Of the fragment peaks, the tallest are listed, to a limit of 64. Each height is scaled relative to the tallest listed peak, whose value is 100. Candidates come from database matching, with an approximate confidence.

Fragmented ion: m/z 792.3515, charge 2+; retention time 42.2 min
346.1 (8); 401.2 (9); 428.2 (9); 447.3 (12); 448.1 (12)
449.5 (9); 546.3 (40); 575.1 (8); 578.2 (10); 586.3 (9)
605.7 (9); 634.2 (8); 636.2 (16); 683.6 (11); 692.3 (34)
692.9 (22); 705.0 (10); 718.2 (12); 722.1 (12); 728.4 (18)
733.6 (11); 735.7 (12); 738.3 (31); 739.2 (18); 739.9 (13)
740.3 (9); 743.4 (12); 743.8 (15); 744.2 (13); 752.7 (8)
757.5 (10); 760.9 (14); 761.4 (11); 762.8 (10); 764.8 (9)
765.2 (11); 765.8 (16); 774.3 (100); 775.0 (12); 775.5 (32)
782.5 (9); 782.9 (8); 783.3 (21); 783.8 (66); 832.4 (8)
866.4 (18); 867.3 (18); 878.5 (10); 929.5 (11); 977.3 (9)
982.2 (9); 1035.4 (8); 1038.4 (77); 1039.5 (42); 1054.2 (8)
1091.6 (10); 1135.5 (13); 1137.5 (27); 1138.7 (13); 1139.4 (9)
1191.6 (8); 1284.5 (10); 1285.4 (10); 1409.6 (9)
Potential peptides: {"TVVM[Oxidation]VGDGATDM[Oxidation]EAR": "99%"}
Mods: oxidation on M4 and oxidation on M12
Elemental formula: C62H106N18O26S2
Monoisotopic mass: 1582.6967 Da
Bonds covered: 7 of 14
Source protein: phosphoserine phosphatase (AB1Y20_007486, A0AB34IX60)
Protein positions: 201-215
Precursor neutral mass: 1582.688 Da
Ions assigned: y10 = 1038.4; p-H2O++ = 783.8; y10 isotope = 1039.5; b5 = 546.3; y13++ = 692.3; y6 = 738.3; y11 = 1137.5; y6 isotope = 739.2; y8 = 866.4; y11 isotope = 1138.7; b4 = 447.3; b7 = 718.2; b10-H2O = 929.5; b8-H2O = 757.5; y12 = 1284.5; y12 isotope = 1285.4; b14 = 1409.6

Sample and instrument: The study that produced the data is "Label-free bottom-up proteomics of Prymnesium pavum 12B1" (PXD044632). The sample under study is from Prymnesium parvum. The sample: strain: 12B1; material: lyophilized cell pellet; extract: tryptic peptides (urea/SDS lysate). Protease: trypsin. The spectra come from Orbitrap Fusion, and fragmentation was by CID. Fragments were measured at unit resolution, so match them within 0.5 m/z.